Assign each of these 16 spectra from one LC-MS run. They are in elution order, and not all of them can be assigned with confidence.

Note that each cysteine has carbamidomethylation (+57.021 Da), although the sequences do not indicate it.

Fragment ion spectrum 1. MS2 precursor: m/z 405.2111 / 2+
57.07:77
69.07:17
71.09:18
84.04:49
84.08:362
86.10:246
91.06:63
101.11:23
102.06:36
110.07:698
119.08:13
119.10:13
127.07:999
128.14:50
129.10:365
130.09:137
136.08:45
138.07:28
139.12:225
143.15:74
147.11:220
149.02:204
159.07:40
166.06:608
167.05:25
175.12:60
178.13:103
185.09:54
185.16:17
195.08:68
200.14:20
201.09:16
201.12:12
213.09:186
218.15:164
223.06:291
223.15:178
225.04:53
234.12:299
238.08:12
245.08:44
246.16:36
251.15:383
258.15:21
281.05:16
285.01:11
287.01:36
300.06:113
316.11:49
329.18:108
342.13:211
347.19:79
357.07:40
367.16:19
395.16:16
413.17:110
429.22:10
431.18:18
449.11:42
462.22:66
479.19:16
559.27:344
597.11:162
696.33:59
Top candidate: IHPDEAK
Match confidence: secure
Modified residues: none | Chemical formula: C35H56N10O12 | Calculated monoisotopic mass: 808.4079 Da
Annotated peaks:
ion	m/z
imm(E-H2O)	84.04
imm(K-NH3)	84.08
imm(L/I)	86.10
imm(K)	101.11
imm(E)	102.06
imm(H)	110.07
y1-H2O	129.10
y1-NH3	130.09
y1	147.11
y2-H2O	200.14
y2-NH3	201.12
y2	218.15
a2	223.15
b2	251.15
internal DEA	316.11
y3-H2O	329.18
internal PDE	342.13
y3	347.19
internal PDEA	413.17
y4	462.22
internal HPDE	479.19
y5	559.27
y6	696.33

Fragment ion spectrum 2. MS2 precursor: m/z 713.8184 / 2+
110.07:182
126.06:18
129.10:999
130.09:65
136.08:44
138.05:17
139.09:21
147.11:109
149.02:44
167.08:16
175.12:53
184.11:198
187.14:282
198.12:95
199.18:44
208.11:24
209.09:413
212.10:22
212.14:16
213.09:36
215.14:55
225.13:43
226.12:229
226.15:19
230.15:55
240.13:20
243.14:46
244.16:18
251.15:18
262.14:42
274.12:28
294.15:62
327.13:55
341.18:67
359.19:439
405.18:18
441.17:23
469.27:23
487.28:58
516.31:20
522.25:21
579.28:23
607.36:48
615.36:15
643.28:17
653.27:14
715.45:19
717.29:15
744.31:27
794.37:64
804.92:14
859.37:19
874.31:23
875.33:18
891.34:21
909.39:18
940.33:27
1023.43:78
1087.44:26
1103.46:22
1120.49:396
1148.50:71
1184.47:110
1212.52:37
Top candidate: NKPNDNTGYEM[Oxidation]K
Match confidence: probable
Modified residues: oxidation on M11 | Chemical formula: C58H91N17O23S | Calculated monoisotopic mass: 1425.6194 Da | Protein: Amino acid transporter (A0A3Q0KCR1) | Species: Schistosoma mansoni
Annotated peaks:
ion	m/z
y1-H2O	129.10
y1-NH3	130.09
imm(Y)	136.08
y1	147.11
b2-H2O	225.13
b2-NH3	226.12
y2-CH4SO	230.15
b2	243.14
y2	294.15
y3-CH4SO	359.19
y3-H2O	405.18
y4-CH4SO	522.25
y5	643.28
y7-CH4SO	794.37
y8-CH4SO	909.39
y9-CH4SO	1023.43
y9	1087.44
y10-CH4SO	1120.49
y10	1184.47

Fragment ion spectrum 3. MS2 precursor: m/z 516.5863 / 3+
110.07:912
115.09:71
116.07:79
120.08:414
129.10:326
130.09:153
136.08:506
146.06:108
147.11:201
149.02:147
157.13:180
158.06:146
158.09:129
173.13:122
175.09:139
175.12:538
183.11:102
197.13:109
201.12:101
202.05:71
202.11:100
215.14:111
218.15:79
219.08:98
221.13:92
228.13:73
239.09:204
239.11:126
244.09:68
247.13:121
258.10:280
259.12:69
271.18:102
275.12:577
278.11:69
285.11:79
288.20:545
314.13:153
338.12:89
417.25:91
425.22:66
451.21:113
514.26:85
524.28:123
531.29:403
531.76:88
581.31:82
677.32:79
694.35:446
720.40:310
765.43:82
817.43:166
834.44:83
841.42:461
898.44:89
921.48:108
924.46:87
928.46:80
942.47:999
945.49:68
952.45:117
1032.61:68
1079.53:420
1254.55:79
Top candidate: WYQAAAYQPFFR
Match confidence: uncertain
Annotated peaks:
ion	m/z
imm(F)	120.08
imm(Y)	136.08
y1-NH3	158.09
y1	175.12
y7	928.46

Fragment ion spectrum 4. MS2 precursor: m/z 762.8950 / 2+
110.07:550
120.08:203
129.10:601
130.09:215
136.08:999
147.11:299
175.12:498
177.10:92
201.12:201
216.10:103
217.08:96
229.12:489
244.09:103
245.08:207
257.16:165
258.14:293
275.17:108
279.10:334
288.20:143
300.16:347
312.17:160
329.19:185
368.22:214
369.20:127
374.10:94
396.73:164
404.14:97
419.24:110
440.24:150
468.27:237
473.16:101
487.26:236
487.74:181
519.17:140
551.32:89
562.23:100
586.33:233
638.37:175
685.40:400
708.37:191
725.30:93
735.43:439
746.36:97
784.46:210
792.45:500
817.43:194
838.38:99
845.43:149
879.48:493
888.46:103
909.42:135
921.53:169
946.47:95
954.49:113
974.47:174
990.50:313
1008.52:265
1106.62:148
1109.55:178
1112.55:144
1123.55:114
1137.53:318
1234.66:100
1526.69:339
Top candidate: LDALSHAHEYLQK
Match confidence: secure
Modified residues: none | Chemical formula: C68H105N19O21 | Calculated monoisotopic mass: 1523.7732 Da | Protein: Putative gelsolin (G4VIJ1) | Species: Schistosoma mansoni
Annotated peaks:
ion	m/z
imm(H)	110.07
y1-H2O	129.10
y1-NH3	130.09
imm(Y)	136.08
y1	147.11
a2	201.12
b2	229.12
y2-H2O	257.16
y2-NH3	258.14
y2	275.17
b3	300.16
b9++	487.74
y4	551.32
b7	708.37
y6	817.43
b8	845.43
y7	888.46
a9	946.47
b9	974.47
y9	1112.55
b10	1137.53
Probably co-isolated: TSQDM[Oxidation]ACLQQGQHVVVGTPGR [z=3] - y1 175.12, y3 329.19, y5 487.26, y6 586.33, y7 685.40, y9 921.53, y12 1234.66

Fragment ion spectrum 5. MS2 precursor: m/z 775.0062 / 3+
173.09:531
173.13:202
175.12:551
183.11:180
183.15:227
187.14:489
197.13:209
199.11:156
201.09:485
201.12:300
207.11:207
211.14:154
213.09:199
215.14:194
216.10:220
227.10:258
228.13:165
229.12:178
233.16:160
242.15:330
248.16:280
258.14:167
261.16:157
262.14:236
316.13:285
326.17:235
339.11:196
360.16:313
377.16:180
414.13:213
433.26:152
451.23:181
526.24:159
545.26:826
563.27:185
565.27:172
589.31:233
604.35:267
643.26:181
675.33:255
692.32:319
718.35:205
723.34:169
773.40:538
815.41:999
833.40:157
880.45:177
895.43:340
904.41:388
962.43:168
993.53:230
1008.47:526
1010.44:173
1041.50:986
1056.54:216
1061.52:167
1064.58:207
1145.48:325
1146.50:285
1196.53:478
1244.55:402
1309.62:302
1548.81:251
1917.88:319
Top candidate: AYQSTPFDENEPEPEWVER
Match confidence: probable
Modified residues: none | Chemical formula: C103H143N25O37 | Calculated monoisotopic mass: 2322.0077 Da | Protein: Reticulocalbin-3 (A0A3Q0KPD3) | Species: Schistosoma mansoni
Annotated peaks:
ion	m/z
y1	175.12
a2	207.11
y4	589.31
y5	718.35
y6	815.41
y8	1041.50

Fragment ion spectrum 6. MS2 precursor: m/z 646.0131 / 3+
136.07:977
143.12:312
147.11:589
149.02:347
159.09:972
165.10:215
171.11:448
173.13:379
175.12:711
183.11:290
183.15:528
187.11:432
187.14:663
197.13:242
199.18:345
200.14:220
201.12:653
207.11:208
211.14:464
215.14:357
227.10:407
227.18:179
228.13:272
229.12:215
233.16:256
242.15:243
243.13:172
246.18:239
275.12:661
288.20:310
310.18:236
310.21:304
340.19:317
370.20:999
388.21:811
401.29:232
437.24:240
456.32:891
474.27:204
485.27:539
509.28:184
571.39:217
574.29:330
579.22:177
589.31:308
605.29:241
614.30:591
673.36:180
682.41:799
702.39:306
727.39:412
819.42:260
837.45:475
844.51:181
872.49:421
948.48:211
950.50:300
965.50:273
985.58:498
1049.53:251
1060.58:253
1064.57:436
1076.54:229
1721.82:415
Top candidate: HHIPEILNNWPEPIVK
Match confidence: probable
Modified residues: none | Chemical formula: C91H138N24O23 | Calculated monoisotopic mass: 1935.0367 Da
Annotated peaks:
ion	m/z
y1	147.11
imm(W)	159.09
b4++	243.13
y2	246.18
b2	275.12
internal PIV	310.21
internal IPE	340.19
b3-H2O	370.20
b3	388.21
internal PEPI	437.24
y4	456.32
b5	614.30
y6	682.41
b6	727.39
y8-NH3	965.50

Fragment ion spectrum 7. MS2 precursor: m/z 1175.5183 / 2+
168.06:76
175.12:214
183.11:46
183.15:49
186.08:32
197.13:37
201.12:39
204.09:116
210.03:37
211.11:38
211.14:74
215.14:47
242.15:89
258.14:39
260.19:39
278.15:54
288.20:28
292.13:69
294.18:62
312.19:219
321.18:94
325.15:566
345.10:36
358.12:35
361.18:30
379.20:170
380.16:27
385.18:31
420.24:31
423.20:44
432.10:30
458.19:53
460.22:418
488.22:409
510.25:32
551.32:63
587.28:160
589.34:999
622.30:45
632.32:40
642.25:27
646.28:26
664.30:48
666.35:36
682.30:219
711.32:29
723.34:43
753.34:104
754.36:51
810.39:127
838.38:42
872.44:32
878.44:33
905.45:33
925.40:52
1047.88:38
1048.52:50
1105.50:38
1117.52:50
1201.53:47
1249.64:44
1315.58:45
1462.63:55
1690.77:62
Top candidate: LQQCCVVFNFEDSTSDVSSK
Match confidence: probable
Modified residues: only the fixed ones | Chemical formula: C98H152N26O37S2 | Calculated monoisotopic mass: 2349.0253 Da | Protein: Serine/threonine protein phosphatase 2A regulatory subunit (G4V7Y4) | Species: Schistosoma mansoni
Annotated peaks:
ion	m/z
b2	242.15
y3	321.18
y4	420.24
y6	622.30
y7	723.34
y8	810.39
y9	925.40
y11	1201.53
y12	1315.58
y13	1462.63

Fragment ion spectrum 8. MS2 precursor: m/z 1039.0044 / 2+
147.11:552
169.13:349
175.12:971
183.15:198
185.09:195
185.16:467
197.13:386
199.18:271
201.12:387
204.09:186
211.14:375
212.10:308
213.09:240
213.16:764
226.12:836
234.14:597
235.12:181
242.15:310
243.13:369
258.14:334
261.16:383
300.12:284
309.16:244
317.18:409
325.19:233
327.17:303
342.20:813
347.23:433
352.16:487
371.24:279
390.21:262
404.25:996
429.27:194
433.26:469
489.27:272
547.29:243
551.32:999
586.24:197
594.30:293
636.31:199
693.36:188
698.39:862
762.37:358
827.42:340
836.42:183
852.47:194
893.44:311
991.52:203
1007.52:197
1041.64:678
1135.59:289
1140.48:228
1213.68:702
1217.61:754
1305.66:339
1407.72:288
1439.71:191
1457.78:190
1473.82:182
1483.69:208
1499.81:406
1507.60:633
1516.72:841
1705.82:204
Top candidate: FPQTSPDSPNLGSLCESLK
Match confidence: probable
Modified residues: only the fixed ones | Chemical formula: C89H141N23O32S | Calculated monoisotopic mass: 2075.9834 Da | Protein: Ubiquitin carboxyl-terminal hydrolase (A0A3Q0KII8) | Species: Schistosoma mansoni
Annotated peaks:
ion	m/z
y1	147.11
y3	347.23
y5	636.31
y7	836.42
y8	893.44
y11	1217.61
y14	1516.72

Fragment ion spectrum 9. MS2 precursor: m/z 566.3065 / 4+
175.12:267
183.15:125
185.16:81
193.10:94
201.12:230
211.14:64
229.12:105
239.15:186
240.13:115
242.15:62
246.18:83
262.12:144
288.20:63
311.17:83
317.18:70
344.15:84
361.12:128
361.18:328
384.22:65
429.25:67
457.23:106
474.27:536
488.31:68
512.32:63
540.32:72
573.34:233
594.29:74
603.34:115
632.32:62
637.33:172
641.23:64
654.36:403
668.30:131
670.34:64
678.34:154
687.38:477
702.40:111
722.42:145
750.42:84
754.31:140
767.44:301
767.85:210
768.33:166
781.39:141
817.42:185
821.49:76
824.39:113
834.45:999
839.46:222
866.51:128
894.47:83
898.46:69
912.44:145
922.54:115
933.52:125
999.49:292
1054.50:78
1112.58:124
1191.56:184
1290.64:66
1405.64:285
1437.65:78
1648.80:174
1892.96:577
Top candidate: IQKPPICAEIICHVDELVK
Match confidence: secure
Modified residues: only the fixed ones | Chemical formula: C100H168N26O29S2 | Calculated monoisotopic mass: 2261.1912 Da
Annotated peaks:
ion	m/z
b2	242.15
y2	246.18
y4	488.31
y5	603.34
y6	702.40
y7	839.46
y15++	898.46
y8	999.49
y9	1112.58
y16	1892.96

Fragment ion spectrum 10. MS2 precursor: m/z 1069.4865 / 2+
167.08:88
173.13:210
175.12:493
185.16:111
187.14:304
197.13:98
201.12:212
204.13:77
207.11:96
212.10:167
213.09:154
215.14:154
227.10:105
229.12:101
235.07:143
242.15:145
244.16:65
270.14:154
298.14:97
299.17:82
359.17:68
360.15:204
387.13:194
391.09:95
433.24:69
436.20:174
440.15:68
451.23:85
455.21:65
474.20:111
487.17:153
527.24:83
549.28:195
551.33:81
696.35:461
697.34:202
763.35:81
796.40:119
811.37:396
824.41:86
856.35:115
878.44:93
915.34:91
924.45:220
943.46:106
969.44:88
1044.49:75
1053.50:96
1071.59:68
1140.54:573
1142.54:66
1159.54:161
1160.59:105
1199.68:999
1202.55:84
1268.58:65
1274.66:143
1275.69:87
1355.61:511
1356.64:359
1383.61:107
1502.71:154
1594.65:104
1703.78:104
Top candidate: SISM[Oxidation]SNFSQSEIDFLCTR
Match confidence: probable
Modified residues: oxidation on M4 | Chemical formula: C89H140N24O33S2 | Calculated monoisotopic mass: 2136.9456 Da | Protein: Putative hiv-1 rev binding protein, hrbl (G4V8H9) | Species: Schistosoma mansoni
Annotated peaks:
ion	m/z
a2	173.13
y1	175.12
b2	201.12
b3-H2O	270.14
y3	436.20
y4	549.28
y5	696.35
y6	811.37
y7	924.45
y16++	969.44
y8	1053.50
y9	1140.54
y10	1268.58
y11	1355.61
y12	1502.71
y14	1703.78

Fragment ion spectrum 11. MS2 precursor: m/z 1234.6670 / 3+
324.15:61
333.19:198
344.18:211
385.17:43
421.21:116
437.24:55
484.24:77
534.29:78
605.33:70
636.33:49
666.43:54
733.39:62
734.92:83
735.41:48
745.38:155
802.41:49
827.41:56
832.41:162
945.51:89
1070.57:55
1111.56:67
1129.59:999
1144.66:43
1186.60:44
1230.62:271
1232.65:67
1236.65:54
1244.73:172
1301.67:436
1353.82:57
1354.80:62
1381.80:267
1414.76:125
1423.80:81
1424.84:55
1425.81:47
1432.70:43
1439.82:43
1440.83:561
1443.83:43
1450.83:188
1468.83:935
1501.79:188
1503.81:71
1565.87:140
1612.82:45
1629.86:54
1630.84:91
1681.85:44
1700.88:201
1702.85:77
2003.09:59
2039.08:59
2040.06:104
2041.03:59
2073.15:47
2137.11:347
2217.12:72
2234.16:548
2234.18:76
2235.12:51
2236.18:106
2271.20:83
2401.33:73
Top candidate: LLVSPRPPSPVTHSPPPEIAQSLATPSLSPSLDSAR
Match confidence: probable
Modified residues: none | Chemical formula: C164H269N45O52 | Calculated monoisotopic mass: 3700.9788 Da | Protein: Dihydrolipoyllysine-residue succinyltransferase component of 2-oxoglutarate dehydrogenase complex, mitochondrial (A0A3Q0KJW2) | Species: Schistosoma mansoni
Annotated peaks:
ion	m/z
internal PPE	324.15
y3	333.19
internal PPPE	421.21
internal PPEI	437.24
internal PPPEI	534.29
internal PPPEIA	605.33
internal PPEIAQ	636.33
b6	666.43
b14++	734.92
y7	745.38
y8	832.41
y9	945.51
y11-H2O	1111.56
y11	1129.59
y12	1230.62
b12	1244.73
y13	1301.67
b13	1381.80
y14	1414.76
a14	1440.83
b14-H2O	1450.83
b14	1468.83
y15	1501.79
b15	1565.87
y16-NH3	1612.82
y16	1629.86
y17	1700.88
y20	2040.06
b20	2073.15
y21	2137.11
y22-NH3	2217.12
y22	2234.16
b22-NH3	2271.20
b23	2401.33

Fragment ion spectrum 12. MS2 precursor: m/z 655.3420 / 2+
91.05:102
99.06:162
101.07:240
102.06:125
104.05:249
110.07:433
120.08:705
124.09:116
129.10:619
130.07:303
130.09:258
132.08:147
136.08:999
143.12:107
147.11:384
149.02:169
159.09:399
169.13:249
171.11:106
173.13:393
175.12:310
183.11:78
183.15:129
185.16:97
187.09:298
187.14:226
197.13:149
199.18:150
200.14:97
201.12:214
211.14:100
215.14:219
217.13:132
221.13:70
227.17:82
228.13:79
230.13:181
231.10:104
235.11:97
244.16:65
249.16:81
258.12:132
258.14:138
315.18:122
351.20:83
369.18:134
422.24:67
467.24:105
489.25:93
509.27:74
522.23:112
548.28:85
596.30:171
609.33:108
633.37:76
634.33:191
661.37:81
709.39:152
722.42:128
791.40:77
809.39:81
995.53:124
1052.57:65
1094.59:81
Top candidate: AWTEILSSFQK
Match confidence: secure
Modified residues: none | Chemical formula: C61H92N14O18 | Calculated monoisotopic mass: 1308.6714 Da
Annotated peaks:
ion	m/z
imm(Q)	101.07
imm(E)	102.06
imm(F)	120.08
y1-H2O	129.10
y1-NH3	130.09
y1	147.11
imm(W)	159.09
a2	230.13
b2	258.12
y2-NH3	258.14
y3	422.24
y4	509.27
y5	596.30
y6	709.39
y9	1052.57

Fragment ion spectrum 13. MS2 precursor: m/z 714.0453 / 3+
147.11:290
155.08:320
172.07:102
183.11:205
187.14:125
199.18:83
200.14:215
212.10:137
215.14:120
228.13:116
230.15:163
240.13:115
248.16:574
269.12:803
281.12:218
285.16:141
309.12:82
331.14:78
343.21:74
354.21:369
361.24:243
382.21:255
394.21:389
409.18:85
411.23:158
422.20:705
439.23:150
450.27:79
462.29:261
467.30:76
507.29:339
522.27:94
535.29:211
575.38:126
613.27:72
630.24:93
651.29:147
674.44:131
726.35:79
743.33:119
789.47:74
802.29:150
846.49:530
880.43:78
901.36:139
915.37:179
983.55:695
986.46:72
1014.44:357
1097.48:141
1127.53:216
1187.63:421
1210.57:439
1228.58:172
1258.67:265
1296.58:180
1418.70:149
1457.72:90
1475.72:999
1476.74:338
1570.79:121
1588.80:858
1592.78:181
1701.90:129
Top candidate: LGPGNILGCAGFHGDVLTLTK
Match confidence: secure
Modified residues: only the fixed ones | Chemical formula: C95H154N26O28S | Calculated monoisotopic mass: 2139.1147 Da | Protein: Proteasome subunit beta (G4VAQ6) | Species: Schistosoma mansoni
Annotated peaks:
ion	m/z
internal GP	155.08
internal GN	172.07
internal LT-CO	187.14
internal NI-CO	200.14
internal GPG	212.10
internal LT	215.14
internal NI	228.13
y2-H2O	230.15
y2	248.16
internal PGN	269.12
internal GNI	285.16
internal LGC	331.14
y3	361.24
internal PGNI	382.21
internal HGDV	409.18
a5	411.23
b5-NH3	422.20
b5	439.23
y4	462.29
b6-NH3	535.29
y5	575.38
y6	674.44
y7	789.47
y8	846.49
y9	983.55
y11	1187.63
y12	1258.67
y13	1418.70
y14-H2O	1457.72
y14	1475.72
y15-H2O	1570.79
y15	1588.80
y16	1701.90

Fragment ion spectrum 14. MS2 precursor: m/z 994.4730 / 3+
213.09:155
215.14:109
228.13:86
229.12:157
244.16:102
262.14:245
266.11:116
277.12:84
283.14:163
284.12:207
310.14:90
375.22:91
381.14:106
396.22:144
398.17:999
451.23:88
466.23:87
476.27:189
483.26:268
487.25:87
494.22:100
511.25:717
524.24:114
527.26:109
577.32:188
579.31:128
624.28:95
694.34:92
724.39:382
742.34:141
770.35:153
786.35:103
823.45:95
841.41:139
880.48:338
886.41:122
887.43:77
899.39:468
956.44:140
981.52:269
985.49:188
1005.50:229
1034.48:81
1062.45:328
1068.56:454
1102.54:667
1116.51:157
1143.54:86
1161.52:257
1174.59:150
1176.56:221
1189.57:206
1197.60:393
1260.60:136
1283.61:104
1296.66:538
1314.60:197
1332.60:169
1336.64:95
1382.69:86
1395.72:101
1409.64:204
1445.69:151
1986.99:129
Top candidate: KPIEDDTSVMSEIVTFSPPVDDFAVDK
Match confidence: probable
Modified residues: none | Chemical formula: C132H205N29O47S | Calculated monoisotopic mass: 2980.4263 Da | Protein: Mannose-6-phosphate isomerase (A0A3Q0KIY2) | Species: Schistosoma mansoni
Annotated peaks:
ion	m/z
y2	262.14
internal PPVDD	524.24
y5	579.31
y6	694.34
b8	886.41
b9	985.49
y9	1005.50
y10	1102.54
b10	1116.51
y11	1189.57
b12-H2O	1314.60
b12	1332.60
y12	1336.64
b26-NH3++	1409.64
b13	1445.69

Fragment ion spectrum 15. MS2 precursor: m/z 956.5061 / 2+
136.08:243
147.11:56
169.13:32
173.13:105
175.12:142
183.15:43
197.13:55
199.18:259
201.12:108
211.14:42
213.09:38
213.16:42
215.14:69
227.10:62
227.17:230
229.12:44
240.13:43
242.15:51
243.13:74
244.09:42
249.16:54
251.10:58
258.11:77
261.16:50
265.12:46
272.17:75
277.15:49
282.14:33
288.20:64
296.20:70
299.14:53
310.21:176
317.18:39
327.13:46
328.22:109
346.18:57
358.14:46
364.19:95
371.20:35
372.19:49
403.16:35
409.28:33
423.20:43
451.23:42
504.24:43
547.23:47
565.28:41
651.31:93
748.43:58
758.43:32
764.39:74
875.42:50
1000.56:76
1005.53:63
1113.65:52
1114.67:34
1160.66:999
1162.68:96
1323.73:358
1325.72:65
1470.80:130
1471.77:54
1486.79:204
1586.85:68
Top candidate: LIEYTSSILQLFDQNK
Match confidence: probable
Modified residues: none | Chemical formula: C87H138N20O28 | Calculated monoisotopic mass: 1910.9989 Da | Protein: Calbindin-32, putative (A0A3Q0KMU9) | Species: Schistosoma mansoni
Annotated peaks:
ion	m/z
imm(Y)	136.08
y1	147.11
a2	199.18
b2	227.17
y2	261.16
a3	328.22
internal DQN	358.14
y3-NH3	372.19
y4	504.24
y5	651.31
y6	764.39
y7-NH3	875.42
y8	1005.53

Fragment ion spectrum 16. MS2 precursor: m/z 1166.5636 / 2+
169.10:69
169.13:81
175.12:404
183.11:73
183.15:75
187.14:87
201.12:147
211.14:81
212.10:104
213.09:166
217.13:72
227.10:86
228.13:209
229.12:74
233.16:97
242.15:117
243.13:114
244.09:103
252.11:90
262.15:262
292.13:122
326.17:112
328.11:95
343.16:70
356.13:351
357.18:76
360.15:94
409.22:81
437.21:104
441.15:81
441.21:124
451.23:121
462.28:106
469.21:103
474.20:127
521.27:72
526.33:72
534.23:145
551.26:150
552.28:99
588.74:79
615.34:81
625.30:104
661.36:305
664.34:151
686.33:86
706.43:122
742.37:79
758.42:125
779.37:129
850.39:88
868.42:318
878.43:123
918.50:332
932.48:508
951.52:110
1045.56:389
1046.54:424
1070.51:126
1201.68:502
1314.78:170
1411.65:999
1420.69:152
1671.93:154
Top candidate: FIQYAAGAVPSPFDCFLCLR
Match confidence: uncertain
Annotated peaks:
ion	m/z
y1	175.12
a2	233.16
b4	552.28
y6	868.42
y11	1411.65

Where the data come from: organism=Schistosoma mansoni. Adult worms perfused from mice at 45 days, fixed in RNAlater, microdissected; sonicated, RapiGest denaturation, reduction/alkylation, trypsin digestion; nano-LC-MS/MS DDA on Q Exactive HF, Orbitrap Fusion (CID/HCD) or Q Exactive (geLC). Conditions of this sample: material: male head; time: adult, 45 days after mouse infection; sex: male. Protease: trypsin.